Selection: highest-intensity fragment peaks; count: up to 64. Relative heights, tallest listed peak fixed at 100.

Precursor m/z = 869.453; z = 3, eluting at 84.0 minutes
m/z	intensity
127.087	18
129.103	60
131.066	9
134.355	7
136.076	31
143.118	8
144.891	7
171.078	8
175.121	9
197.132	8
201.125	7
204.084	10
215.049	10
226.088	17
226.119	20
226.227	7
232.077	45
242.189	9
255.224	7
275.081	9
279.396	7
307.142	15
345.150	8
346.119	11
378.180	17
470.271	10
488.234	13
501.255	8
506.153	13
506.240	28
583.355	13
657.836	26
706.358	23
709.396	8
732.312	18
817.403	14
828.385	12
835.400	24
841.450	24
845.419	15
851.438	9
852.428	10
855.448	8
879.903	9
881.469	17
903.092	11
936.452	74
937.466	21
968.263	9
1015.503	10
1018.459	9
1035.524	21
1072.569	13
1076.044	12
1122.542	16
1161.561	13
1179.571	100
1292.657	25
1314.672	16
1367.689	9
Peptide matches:
1. AC(+57.02)NC(+57.02)LLLKVNQIGSVTESLQAC(+57.02)K: low, 45%
2. AC(+57.02)NC(+57.02)LLLKVNQIGSVTESIQAC(+57.02)K: low, 45%
The I/L forms fit the peaks equally well.
Observed mass: 2605.337 Da
Annotation (first sequence): 129.103 (y1-H2O), 201.125 (VT internal), 204.084 (a2), 232.077 (b2), 242.189 (LK internal), 275.081 (C(+57.02)N internal), 307.142 (y2), 346.119 (b3), 378.180 (y3), 470.271 (KVNQ internal), 488.234 (y4-H2O), 506.153 (b4), 506.240 (y4), 657.836 (b11++), 706.358 (y6), 732.312 (b6), 817.403 (y15++), 828.385 (b7-NH3), 835.400 (y7), 881.469 (y16++), 936.452 (y8), 1035.524 (y9), 1072.569 (b9), 1122.542 (y10), 1161.561 (y11-H2O), 1179.571 (y11), 1292.657 (y12), 1314.672 (b11)

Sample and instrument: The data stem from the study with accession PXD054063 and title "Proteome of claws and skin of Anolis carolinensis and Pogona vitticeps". The study covers Anolis carolinensis and Pogona vitticeps. Tissue lysed in urea/thiourea/CHAPSO/DTT at 70 °C, homogenized, reduced, alkylated, SP3 bead cleanup, trypsin/LysC digestion, SPE; nano-LC Ultimate 3000 with Orbitrap Exploris 480 and FAIMS. Recorded for this sample: material: back skin. Proteolysis: trypsin. Spectra were recorded on Orbitrap Exploris 480 using HCD fragmentation.